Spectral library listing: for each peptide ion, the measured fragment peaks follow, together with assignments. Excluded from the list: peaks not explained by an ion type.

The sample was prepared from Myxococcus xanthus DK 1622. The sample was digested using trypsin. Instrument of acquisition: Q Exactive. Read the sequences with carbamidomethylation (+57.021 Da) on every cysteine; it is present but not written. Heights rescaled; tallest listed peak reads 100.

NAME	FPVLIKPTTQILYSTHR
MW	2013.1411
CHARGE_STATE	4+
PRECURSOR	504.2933
158.0922 | 4 [y1-NH3]
175.1192 | 48 [y1]
217.1334 | 21 [a2]
245.1292 | 26 [b2]
250.6334 | 5 [y4 2+]
310.2130 | 22 [internal-PVL]
312.1785 | 11 [y2]
332.1640 | 12 [y5 2+]
344.1973 | 11 [b3]
388.7065 | 4 [y6 2+]
413.2248 | 19 [y3]
423.2959 | 8 [internal-PVLI]
428.2116 | 4 [internal-PTTQ]
457.2827 | 11 [b4]
500.2577 | 74 [y4]
563.3387 | 5 [b10 2+]
570.3638 | 4 [b5]
645.3089 | 5 [y5-H2O]
658.8531 | 4 [y11 2+]
663.3204 | 100 [y5]
722.8953 | 5 [y12 2+]
776.4020 | 46 [y6]
889.4819 | 8 [y7]
979.5916 | 4 [b9-H2O]
1125.6759 | 5 [b10]
1316.6940 | 4 [y11]
Est. probability: 0.99